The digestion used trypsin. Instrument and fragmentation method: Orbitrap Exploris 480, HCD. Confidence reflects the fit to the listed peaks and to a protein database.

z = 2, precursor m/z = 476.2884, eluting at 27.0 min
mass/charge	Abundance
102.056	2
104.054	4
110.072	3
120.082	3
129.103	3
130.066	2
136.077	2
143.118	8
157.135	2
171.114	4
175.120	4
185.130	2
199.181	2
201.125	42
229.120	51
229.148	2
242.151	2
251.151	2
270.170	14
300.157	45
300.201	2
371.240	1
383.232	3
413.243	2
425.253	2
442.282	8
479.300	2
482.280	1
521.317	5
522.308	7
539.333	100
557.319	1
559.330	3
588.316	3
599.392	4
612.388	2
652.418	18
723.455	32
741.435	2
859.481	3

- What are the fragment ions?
  143.12: int GL-CO, 157.14: int LA-CO, 171.11: int GL, 175.12: y1, 185.13: int LA, 201.13: a2, 229.12: b2, 270.17: y5²⁺, 300.16: b3, 413.24: b4, 425.25: y4-NH3, 442.28: y4, 522.31: y5-NH3, 539.33: y5, 652.42: y6, 723.46: y7

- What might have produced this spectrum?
  DLALPPGLR 99%